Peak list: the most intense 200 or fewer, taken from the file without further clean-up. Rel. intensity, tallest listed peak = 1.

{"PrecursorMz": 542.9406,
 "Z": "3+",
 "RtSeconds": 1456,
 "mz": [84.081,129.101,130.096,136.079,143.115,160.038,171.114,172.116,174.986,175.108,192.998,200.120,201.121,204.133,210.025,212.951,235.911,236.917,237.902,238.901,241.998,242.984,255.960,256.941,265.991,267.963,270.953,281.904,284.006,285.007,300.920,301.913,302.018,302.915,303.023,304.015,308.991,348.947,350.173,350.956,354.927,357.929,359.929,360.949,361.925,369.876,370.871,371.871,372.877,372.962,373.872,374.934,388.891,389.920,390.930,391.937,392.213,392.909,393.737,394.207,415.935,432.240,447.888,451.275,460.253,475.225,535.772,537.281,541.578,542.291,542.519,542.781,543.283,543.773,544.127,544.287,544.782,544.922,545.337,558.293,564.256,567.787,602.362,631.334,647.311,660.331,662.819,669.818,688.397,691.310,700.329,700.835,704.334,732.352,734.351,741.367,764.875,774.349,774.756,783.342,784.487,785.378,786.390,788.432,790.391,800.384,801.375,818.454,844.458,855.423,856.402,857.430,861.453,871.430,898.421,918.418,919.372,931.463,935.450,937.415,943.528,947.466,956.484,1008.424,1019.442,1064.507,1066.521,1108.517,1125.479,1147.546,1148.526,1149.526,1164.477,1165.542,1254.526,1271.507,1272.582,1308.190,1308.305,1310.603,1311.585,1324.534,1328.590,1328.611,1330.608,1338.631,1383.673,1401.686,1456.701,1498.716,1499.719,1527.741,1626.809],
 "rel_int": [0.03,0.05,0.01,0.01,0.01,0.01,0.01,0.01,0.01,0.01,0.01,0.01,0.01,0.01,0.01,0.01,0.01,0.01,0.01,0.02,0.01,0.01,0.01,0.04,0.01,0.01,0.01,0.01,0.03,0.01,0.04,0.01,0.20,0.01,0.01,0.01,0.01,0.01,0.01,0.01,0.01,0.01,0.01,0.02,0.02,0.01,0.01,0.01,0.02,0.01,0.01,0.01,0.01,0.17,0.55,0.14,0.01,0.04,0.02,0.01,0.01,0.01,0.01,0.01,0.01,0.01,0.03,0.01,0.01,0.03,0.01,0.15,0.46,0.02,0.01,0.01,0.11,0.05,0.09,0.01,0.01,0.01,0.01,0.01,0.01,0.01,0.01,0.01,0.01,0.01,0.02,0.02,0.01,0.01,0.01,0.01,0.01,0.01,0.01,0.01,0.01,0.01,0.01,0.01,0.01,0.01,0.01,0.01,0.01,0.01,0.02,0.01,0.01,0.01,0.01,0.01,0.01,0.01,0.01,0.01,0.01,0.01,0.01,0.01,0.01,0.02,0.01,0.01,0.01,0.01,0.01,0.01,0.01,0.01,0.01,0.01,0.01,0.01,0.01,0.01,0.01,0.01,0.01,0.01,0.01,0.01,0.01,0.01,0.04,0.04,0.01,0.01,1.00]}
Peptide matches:
1. KVAYTEGSARGDTSGK [fairly high, 90%]
Calculated mass: 1625.8009 Da; Mass error: -0.6 ppm; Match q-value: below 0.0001
Peak annotations: 204.133 = y2, 392.213 = y4, 564.256 = y6, 935.450 = y10, 1064.507 = y11, 1165.542 = y12, 1328.611 = y13, 700.329 = y14++, 1498.716 = y15, 129.101 = y1-H2O, 918.418 = y10-NH3, 1147.546 = y12-H2O, 1148.526 = y12-NH3, 1310.603 = y13-H2O, 1311.585 = y13-NH3, 732.352 = b7-NH3, 1626.809 = prec, 84.081 = imm(K-NH3), 136.079 = imm(Y), 700.835 = y14++ isotope, 1149.526 = y12-NH3 isotope, 1499.719 = y15 isotope

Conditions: The biological material was derived from Pseudomonas fluorescens. Proteolysis: trypsin. MS/MS acquired on TripleTOF 6600.